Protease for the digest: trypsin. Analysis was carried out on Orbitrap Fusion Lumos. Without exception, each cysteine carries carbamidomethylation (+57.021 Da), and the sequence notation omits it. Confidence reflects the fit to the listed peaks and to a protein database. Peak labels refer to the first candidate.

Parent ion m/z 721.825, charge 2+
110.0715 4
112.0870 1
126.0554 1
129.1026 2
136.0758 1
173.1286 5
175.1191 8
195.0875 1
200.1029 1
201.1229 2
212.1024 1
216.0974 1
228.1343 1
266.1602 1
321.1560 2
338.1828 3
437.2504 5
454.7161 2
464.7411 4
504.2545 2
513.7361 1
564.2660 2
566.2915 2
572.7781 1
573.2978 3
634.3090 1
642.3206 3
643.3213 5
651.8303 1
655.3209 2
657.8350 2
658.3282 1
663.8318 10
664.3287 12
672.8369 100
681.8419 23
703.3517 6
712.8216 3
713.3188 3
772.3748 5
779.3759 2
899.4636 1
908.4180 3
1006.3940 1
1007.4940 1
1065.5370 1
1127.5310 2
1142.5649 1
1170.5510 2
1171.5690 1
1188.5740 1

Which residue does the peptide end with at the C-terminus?
R (arginine).

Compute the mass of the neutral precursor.
Subtract 1.00728 from the m/z and multiply the result by 2: 1441.635 Da.

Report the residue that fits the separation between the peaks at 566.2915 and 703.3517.
The residue mass of histidine (H) is 137.0589, which matches the gap of 137.0602.

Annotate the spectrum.
672.8369 [p-H3PO4²⁺], 175.1191 [y1], 703.3517 [y5], 173.1286 [a2], 437.2504 [y3], 772.3748 [y6-H3PO4], 110.0715 [Imm-H], 464.7411 [y7-H3PO4²⁺], 642.3206 [b6-H3PO4], 713.3188 [p-NH3²⁺], 712.8216 [p-H2O²⁺], 573.2978 [b5], 338.1828 [y2], 908.4180 [b8-H3PO4], 1170.5510 [b10-H3PO4], 454.7161 [b8-H3PO4²⁺], 201.1229 [b2], 321.1560 [y2-NH3], 566.2915 [y4], 504.2545 [b9-H3PO4²⁺], 779.3759 [b7-H3PO4], 572.7781 [y9-H3PO4²⁺], 1007.4940 [b9-H3PO4], 112.0870 [Imm-R-NH3], 136.0758 [Imm-Y], 1006.3940 [b8]

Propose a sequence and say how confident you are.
{"SLSERS[Phospho]HEVYR": "99%"}

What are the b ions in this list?
b2, b5 and b8.

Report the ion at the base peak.
For m/z 672.8369, the assignment is p-H3PO4²⁺: the whole peptide after loss of phosphoric acid.